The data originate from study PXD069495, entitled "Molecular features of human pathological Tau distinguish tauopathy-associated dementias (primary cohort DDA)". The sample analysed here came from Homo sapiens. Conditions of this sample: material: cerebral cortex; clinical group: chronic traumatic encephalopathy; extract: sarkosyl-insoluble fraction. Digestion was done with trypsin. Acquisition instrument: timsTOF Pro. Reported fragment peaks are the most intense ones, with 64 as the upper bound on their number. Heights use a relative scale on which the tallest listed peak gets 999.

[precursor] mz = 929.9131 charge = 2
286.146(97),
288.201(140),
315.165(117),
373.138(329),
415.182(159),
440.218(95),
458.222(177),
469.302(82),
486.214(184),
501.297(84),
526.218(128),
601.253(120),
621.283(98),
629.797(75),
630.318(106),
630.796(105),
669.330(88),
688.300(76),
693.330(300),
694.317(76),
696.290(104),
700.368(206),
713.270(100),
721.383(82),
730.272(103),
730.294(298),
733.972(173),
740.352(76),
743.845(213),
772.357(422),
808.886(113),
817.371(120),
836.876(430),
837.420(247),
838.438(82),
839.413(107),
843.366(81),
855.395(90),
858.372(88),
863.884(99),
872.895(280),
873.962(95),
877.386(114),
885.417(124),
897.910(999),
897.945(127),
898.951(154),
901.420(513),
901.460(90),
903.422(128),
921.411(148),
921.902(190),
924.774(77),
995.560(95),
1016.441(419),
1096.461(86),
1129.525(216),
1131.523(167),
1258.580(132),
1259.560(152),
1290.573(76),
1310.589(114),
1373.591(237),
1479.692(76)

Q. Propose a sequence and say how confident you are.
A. DAEGLDEIDHAEM(ox)ELR
Confidence: secure
Competing matches: -

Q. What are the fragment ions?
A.
| m/z | ion |
|---|---|
| 288.20 | y2 |
| 693.33 | y5 |
| 901.42 | y7 |
| 1016.44 | y8 |
| 1129.53 | y9 |
| 1258.58 | y10 |
| 629.80 | y10++ |
| 1373.59 | y11 |
| 743.85 | y12++ |
| 772.36 | y13++ |
| 836.88 | y14++ |
| 373.14 | b4 |
| 486.21 | b5 |
| 601.25 | b6 |
| 730.29 | b7 |
| 843.37 | b8 |
| 837.42 | y7-CH4SO |
| 621.28 | y10-NH3++ |
| 740.35 | y13-CH4SO++ |
| 863.88 | y15-NH3++ |
| 458.22 | a5 |
| 897.91 | precursor-CH4SO++ |
| 921.41 | precursor-NH3++ |
| 415.18 | int(EGLD) |